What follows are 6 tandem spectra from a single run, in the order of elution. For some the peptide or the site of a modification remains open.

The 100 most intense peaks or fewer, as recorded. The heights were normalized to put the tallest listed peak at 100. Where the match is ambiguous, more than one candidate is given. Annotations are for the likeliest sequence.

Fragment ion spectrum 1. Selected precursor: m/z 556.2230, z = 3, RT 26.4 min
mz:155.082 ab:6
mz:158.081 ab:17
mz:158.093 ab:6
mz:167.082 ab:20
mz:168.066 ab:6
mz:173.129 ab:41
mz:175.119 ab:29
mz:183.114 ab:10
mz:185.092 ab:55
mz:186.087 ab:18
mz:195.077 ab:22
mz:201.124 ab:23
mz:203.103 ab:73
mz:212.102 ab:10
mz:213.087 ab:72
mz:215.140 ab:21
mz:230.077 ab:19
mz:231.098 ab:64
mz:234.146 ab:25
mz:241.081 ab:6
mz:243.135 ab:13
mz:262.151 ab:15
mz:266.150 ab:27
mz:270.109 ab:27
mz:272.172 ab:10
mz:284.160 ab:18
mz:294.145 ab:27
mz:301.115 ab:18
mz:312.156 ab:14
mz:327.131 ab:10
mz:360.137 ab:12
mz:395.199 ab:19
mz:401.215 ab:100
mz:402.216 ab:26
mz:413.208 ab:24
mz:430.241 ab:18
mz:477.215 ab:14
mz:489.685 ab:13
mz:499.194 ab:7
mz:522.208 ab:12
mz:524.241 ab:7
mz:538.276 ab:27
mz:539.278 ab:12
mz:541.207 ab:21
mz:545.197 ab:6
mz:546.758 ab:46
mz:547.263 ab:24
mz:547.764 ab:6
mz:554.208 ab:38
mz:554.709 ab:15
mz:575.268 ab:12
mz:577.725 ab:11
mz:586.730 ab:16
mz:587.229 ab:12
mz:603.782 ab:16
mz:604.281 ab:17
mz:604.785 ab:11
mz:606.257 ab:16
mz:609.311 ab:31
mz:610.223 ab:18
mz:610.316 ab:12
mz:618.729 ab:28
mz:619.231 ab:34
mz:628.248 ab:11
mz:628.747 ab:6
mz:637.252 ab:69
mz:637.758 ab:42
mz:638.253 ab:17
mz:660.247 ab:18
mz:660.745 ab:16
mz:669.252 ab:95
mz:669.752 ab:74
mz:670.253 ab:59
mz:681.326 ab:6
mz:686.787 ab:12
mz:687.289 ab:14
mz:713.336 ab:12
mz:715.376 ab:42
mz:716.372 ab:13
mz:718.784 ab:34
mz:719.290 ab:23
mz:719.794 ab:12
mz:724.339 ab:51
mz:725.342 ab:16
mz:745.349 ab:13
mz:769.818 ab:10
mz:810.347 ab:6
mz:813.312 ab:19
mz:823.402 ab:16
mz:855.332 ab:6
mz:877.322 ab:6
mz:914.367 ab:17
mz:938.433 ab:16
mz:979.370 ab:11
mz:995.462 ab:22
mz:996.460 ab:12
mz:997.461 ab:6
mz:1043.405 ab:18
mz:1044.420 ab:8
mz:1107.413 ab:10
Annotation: 203.103: a2 | 213.087: b2-H2O | 231.098: b2 | 234.146: y2 | 312.156: b3-H2O | 413.208: b4-H2O | 477.215: y4-CH4SO | 541.207: y4 | 586.730: y10-CH4SO++ | 587.229: y10-CH4SO++ isotope | 606.257: y5-CH4SO | 610.223: y10-NH3++ | 618.729: y10++ | 619.231: y10++ isotope | 637.252: y11-CH4SO++ | 637.758: y11-CH4SO++ isotope | 638.253: y11-CH4SO++ 2nd isotope | 660.247: y11-H2O++ | 660.745: y11-H2O++ isotope | 669.252: y11++ | 669.752: y11++ isotope | 670.253: y11++ 2nd isotope | 686.787: y12-CH4SO++ | 687.289: y12-CH4SO++ isotope | 718.784: y12++ | 719.290: y12++ isotope | 719.794: y12++ 2nd isotope
Sequence: ETVTAETDQEC(cam)M(ox)SK plus a sodium ion in place of a proton (+21.982 Da), site not determined
Match probability: 40%
Precursor neutral mass: 1665.647 Da

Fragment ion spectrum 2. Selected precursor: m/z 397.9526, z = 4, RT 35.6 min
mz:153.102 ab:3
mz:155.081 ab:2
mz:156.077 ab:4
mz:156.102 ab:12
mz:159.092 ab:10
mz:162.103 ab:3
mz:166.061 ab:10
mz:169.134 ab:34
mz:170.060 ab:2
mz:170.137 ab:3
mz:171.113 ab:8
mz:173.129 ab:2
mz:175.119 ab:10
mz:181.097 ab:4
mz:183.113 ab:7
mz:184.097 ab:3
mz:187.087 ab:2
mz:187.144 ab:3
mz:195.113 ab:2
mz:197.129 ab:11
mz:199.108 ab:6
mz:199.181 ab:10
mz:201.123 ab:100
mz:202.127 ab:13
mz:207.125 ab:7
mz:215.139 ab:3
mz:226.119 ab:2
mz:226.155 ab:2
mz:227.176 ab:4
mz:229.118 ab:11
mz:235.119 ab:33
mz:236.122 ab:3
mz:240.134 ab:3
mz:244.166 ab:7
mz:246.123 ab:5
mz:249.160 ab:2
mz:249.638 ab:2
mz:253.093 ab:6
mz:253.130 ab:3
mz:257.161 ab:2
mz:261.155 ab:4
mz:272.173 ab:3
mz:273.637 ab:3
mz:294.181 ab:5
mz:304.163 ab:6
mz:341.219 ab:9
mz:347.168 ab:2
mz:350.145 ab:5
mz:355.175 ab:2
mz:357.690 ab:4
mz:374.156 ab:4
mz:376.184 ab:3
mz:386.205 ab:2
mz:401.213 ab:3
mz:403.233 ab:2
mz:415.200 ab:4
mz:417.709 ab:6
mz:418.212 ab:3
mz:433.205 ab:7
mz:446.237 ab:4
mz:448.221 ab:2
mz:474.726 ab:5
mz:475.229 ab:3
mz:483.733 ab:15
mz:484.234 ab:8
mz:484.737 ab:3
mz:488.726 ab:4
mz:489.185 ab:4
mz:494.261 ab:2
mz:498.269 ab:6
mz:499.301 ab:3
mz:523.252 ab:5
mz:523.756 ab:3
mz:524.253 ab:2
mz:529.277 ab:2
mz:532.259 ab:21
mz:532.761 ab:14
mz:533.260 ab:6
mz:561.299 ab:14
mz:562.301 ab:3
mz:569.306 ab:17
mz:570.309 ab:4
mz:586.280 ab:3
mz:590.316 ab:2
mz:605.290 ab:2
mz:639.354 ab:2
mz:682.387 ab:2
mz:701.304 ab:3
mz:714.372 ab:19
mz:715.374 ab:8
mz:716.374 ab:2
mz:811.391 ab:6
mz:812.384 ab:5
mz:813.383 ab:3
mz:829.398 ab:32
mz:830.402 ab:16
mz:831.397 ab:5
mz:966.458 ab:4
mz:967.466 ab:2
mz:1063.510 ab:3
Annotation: 171.113: y3++ | 201.123: a2 | 202.127: a2 isotope | 226.155: y2-H2O | 229.118: b2 | 244.166: y2 | 249.160: y4++ | 294.181: int. PVP | 341.219: y3 | 350.145: int. PHN(deam) | 355.175: y9+++ | 357.690: y6++ | 415.200: y7++ | 483.733: y8++ | 484.234: y8++ isotope | 484.737: y8++ 2nd isotope | 489.185: int. N(deam)GC(cam)R | 532.259: y9++ | 532.761: y9++ isotope | 533.260: y9++ 2nd isotope | 714.372: y6 | 715.374: y6 isotope | 716.374: y6 2nd isotope | 829.398: y7 | 830.402: y7 isotope | 966.458: y8 | 967.466: y8 isotope | 1063.510: y9
Sequence: DITPVPHN(deam)GC(cam)RPPK
Match probability: 99%
Mods: deamidation on N8 and carbamidomethylation on C10 | Chemical formula: C68H109N21O21S | Explained intensity: 46% | Precursor neutral mass: 1587.781 Da

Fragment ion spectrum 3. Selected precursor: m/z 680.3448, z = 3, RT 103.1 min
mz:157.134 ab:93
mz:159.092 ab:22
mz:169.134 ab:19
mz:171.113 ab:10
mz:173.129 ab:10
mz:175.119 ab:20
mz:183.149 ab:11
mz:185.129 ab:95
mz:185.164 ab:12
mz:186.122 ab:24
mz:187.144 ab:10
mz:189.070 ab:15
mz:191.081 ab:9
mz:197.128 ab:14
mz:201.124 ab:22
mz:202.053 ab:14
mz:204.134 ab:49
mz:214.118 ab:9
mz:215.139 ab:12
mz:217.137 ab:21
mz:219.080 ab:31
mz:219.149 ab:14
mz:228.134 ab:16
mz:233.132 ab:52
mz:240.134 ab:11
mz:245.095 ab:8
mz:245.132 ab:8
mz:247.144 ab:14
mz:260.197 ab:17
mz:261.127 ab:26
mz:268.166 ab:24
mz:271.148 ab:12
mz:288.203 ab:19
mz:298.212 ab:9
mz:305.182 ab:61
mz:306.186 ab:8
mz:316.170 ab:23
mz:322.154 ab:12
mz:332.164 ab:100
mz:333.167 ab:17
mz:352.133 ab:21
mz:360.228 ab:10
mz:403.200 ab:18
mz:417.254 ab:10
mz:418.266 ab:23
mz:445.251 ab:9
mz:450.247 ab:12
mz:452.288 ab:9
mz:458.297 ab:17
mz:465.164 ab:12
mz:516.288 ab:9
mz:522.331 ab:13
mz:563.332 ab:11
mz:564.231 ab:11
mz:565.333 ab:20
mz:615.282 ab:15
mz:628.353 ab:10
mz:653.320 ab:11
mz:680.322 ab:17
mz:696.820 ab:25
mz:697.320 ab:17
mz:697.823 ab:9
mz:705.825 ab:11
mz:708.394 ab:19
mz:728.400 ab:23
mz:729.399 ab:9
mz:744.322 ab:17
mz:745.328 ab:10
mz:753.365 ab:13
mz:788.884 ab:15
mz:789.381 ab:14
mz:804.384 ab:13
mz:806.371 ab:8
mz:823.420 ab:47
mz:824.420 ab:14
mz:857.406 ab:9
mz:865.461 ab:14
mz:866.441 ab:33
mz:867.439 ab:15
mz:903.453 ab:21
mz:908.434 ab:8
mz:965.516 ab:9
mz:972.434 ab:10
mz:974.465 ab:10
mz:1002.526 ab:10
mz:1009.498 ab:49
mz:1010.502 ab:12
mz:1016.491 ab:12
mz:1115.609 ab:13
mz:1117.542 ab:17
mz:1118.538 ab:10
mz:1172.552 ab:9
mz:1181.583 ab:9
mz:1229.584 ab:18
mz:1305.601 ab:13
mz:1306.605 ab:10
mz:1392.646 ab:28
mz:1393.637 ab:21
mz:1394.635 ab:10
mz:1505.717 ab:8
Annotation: 157.134: a2 | 185.129: b2 | 186.122: y2-H2O | 201.124: y4-NH3++ | 204.134: y2 | 268.166: b3-CH4SO | 298.212: int. IAI | 305.182: y3 | 306.186: y3 isotope | 332.164: b3 | 333.167: b3 isotope | 403.200: int. AM(ox)IA | 417.254: a4 | 418.266: y4 | 445.251: b4 | 452.288: b5-CH4SO | 516.288: b5 | 565.333: y5 | 696.820: y12-H2O++ | 697.320: y12-H2O++ isotope | 697.823: y12-H2O++ 2nd isotope | 705.825: y12++ | 728.400: y6 | 729.399: y6 isotope | 753.365: y13-H2O++ | 788.884: y14-H2O++ | 789.381: y14-H2O++ isotope | 865.461: y7 | 1002.526: y8 | 1305.601: y11-H2O | 1306.605: y11-H2O isotope | 1392.646: y12-H2O | 1505.717: y13-H2O
Sequence: LAM(ox)IAISGM(diox)THHYFLTGK
Match probability: 85%
Mods: oxidation on M3 and dioxidation on M9 | Chemical formula: C91H143N23O26S2 | Explained intensity: 44% | Precursor neutral mass: 2038.013 Da

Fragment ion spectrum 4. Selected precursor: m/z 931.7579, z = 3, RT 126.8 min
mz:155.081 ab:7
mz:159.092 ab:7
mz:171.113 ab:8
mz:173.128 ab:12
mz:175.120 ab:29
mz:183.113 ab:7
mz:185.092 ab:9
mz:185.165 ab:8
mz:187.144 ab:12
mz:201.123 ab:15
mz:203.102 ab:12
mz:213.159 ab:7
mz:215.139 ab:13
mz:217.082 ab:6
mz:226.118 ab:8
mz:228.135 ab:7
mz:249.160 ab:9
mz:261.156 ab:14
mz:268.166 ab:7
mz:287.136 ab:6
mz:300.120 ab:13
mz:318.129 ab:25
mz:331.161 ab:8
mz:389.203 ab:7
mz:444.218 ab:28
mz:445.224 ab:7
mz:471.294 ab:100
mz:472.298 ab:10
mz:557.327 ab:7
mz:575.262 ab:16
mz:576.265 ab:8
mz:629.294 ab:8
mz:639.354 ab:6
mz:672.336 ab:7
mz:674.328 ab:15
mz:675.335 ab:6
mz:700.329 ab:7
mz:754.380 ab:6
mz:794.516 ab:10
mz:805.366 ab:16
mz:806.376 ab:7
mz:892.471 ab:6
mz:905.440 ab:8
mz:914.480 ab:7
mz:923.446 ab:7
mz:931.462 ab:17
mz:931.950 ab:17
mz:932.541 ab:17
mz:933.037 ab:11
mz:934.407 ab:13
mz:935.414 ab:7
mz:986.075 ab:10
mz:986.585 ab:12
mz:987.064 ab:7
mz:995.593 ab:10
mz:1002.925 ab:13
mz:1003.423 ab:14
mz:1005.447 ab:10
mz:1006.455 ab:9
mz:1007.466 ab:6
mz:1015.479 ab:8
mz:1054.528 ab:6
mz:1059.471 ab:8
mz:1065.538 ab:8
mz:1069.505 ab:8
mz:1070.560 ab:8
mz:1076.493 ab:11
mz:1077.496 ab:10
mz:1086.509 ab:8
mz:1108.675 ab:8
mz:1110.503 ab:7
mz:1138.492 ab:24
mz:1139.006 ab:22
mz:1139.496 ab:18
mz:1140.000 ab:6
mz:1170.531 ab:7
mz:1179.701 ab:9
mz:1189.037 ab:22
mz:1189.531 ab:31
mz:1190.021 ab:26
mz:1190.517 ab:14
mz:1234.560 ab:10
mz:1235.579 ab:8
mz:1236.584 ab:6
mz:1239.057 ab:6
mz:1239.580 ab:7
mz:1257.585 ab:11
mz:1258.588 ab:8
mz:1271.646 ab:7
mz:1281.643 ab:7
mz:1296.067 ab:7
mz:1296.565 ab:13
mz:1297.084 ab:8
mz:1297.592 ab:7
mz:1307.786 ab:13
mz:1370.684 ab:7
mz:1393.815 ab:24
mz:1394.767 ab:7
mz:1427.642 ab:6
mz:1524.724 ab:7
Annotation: 175.120: y1 | 185.092: b2-H2O | 203.102: b2 | 300.120: b3-H2O | 318.129: b3 | 444.218: y4 | 445.224: y4 isotope | 575.262: b6 | 576.265: b6 isotope | 674.328: y6 | 675.335: y6 isotope | 805.366: y7 | 806.376: y7 isotope | 934.407: y8 | 935.414: y8 isotope | 1002.925: y19++ | 1003.423: y19++ isotope | 1005.447: y9 | 1006.455: y9 isotope | 1007.466: y9 2nd isotope | 1059.471: y20++ | 1076.493: y10 | 1077.496: y10 isotope | 1138.492: y22++ | 1189.037: y23++ | 1189.531: y23++ isotope | 1234.560: y12 | 1296.067: y25++ | 1296.565: y25++ isotope | 1427.642: b14-NH3
Sequence: TTDVTGTIAQFTADDGTAAEMVMPGDR with a sodium ion in place of a proton (+21.982 Da); the site is not settled
Match probability: 90%
Precursor neutral mass: 2792.252 Da

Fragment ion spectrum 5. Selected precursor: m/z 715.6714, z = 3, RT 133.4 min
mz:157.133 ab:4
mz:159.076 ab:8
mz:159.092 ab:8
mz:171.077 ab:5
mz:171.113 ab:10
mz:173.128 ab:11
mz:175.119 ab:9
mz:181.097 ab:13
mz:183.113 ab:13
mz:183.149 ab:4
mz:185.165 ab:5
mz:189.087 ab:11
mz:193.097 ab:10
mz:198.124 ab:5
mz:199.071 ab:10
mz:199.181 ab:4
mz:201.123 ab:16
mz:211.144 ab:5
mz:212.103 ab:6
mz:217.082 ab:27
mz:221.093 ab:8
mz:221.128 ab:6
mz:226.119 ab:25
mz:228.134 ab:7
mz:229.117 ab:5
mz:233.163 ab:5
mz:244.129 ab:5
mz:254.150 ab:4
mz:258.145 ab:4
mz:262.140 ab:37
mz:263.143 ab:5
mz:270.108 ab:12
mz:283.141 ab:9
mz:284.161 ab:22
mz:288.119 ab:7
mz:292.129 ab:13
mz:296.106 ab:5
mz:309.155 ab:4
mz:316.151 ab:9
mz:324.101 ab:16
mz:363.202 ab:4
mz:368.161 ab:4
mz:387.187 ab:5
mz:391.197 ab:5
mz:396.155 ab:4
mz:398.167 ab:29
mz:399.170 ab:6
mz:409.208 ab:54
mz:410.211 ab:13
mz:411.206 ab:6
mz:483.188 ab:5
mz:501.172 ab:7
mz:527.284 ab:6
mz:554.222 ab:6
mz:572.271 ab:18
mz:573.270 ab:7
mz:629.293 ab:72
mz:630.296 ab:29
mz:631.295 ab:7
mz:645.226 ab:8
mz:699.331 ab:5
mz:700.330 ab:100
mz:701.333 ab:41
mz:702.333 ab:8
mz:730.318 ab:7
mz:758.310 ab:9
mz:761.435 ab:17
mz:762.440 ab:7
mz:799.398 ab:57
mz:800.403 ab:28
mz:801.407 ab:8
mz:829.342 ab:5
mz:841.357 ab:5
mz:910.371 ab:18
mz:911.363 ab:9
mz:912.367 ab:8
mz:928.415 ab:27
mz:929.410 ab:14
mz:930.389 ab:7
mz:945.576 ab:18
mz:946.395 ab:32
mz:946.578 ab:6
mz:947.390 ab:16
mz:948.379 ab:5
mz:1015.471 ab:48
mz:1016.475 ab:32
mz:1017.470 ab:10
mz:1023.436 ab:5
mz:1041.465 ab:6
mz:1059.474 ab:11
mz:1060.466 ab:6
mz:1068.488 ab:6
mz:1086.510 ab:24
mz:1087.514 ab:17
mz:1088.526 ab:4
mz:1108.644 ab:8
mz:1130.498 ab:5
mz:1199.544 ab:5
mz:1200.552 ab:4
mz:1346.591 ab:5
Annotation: 159.076: int. AS | 171.077: int. ST-H2O | 171.113: int. GL | 173.128: a2 | 183.113: b2-H2O | 189.087: int. ST | 193.097: int. GY-CO | 198.124: int. PQ-CO | 199.071: int. SE-H2O | 201.123: b2 | 217.082: int. SE | 221.093: int. GY | 226.119: int. PQ | 228.134: int. VAG | 229.117: int. EV | 244.129: y2-H2O | 258.145: int. SGL | 262.140: y2 | 263.143: y2 isotope | 270.108: int. ASE-H2O | 283.141: int. PQG | 284.161: b3-H2O | 288.119: int. ASE | 292.129: int. AGY | 316.151: int. SEV | 368.161: int. GYF | 387.187: int. ASEV | 391.197: y3-H2O | 398.167: int. PQGD | 399.170: int. PQGD isotope | 409.208: y3 | 410.211: y3 isotope | 483.188: int. GYFD | 527.284: b5 | 572.271: y4 | 573.270: y4 isotope | 629.293: y5 | 630.296: y5 isotope | 631.295: y5 2nd isotope | 699.331: b7 | 700.330: y6 | 701.333: y6 isotope | 702.333: y6 2nd isotope | 799.398: y7 | 800.403: y7 isotope | 801.407: y7 2nd isotope | 946.395: b10 | 947.390: b10 isotope | 1015.471: y9 | 1016.475: y9 isotope | 1017.470: y9 2nd isotope | 1041.465: b11-H2O | 1059.474: b11 | 1086.510: y10 | 1087.514: y10 isotope | 1088.526: y10 2nd isotope | 1199.544: b13-H2O | 1200.552: b13-H2O isotope | 1346.591: b14
Sequence: LSTPQGDCSGLASEVAGYFDK
Match probability: 99%
Mods: none | Chemical formula: C92H141N23O34S | Explained intensity: 76% | Precursor neutral mass: 2143.992 Da

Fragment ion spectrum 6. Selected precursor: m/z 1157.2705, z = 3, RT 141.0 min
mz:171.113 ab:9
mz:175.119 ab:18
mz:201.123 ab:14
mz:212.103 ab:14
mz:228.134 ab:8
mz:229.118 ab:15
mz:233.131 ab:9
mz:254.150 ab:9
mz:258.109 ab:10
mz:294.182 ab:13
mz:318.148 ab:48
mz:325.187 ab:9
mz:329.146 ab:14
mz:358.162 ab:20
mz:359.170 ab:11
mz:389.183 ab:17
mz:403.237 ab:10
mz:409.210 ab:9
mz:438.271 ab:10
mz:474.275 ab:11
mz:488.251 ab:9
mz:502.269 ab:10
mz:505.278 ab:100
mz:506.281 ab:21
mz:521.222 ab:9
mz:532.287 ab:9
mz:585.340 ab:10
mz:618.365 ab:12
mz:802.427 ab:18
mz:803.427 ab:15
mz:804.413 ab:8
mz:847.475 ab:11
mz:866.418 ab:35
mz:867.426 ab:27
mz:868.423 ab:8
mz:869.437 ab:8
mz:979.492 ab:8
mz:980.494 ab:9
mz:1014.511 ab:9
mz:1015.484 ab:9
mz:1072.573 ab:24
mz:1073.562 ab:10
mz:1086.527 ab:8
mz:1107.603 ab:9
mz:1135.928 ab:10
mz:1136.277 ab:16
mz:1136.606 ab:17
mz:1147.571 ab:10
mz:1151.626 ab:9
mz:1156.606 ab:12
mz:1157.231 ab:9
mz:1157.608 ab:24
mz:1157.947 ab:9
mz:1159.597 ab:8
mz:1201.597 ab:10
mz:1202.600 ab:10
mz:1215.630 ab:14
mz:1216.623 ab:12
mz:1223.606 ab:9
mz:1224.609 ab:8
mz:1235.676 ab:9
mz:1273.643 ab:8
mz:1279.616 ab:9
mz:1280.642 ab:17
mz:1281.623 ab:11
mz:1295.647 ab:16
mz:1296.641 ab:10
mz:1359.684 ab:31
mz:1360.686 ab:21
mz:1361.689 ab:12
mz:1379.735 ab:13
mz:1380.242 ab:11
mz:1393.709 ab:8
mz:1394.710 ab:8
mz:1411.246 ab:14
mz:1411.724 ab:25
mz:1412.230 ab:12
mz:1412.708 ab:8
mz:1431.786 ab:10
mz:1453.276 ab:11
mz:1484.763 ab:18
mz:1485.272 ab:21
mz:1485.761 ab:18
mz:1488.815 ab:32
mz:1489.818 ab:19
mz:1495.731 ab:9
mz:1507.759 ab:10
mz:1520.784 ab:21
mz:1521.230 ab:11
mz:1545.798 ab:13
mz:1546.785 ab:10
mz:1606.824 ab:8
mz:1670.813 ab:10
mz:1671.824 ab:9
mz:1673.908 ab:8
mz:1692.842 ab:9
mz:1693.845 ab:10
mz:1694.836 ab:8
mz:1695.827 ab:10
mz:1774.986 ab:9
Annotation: 254.150: int. GPV | 294.182: y2 | 325.187: int. PVQ | 359.170: int. PNF | 488.251: y4-NH3 | 505.278: y4 | 506.281: y4 isotope | 585.340: int. PVQFI | 618.365: y5 | 847.475: y7 | 1107.603: y9 | 1235.676: y10 | 1411.724: y25++ | 1412.230: y25++ isotope | 1431.786: y12 | 1488.815: y13 | 1489.818: y13 isotope | 1520.784: y27++ | 1673.908: y15 | 1774.986: y16
Sequence: LAMIAFGGM(ox)MQ(deam)HYLLTGKGPVQFITQIPNFK at M+1
Match probability: 40%
Other possibilities: LAMIAFGGM(ox)MQHYLLTGKGPVQFITQIPNFK at M+2 (confidence 25%); LAMIAFGGMM(ox)QHYLLTGKGPVQFITQIPNFK at M+2 (confidence 25%)
Precursor neutral mass: 3468.790 Da (M+1 peak)

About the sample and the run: For digestion, trypsin was used. Note that the instrument was Q Exactive.